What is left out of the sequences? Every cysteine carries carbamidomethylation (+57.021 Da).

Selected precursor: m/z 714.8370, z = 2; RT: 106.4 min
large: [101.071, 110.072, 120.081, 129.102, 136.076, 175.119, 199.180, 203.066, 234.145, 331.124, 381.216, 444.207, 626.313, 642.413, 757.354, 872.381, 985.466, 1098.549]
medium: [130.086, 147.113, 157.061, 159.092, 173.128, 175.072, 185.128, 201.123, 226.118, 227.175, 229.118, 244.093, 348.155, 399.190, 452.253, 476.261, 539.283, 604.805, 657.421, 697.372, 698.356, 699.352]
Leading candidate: SDQLLDMSSAFSK - 99%
PTMs: none | Molecular formula: C60H97N15O23S | Error: -0.6 ppm | Share of listed intensity explained: 73% | Bonds covered: 11 of 12 | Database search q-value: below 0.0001 | Protein's organism: Mus musculus | Precursor neutral mass: 1427.659 Da
Fragment matches:
101.07	immonium Q
120.08	immonium F
129.10	y1-H2O
130.09	y1-NH3
147.11	y1
175.07	a2
199.18	internal LL-CO
201.12	internal LD-CO
203.07	b2
227.18	internal LL
229.12	internal LD
234.15	y2
244.09	internal DQ
331.12	b3
381.22	y3
444.21	b4
452.25	y4
539.28	y5
604.81	y11-H2O²⁺
626.31	y6
757.35	y7
872.38	y8
985.47	y9
1098.55	y10

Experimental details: Source organism: Mus musculus. Sample conditions: genotype: wild type; material: kidney; extract: integral membrane fraction (carbonate-extracted); time: adult. The peptides result from digestion with trypsin.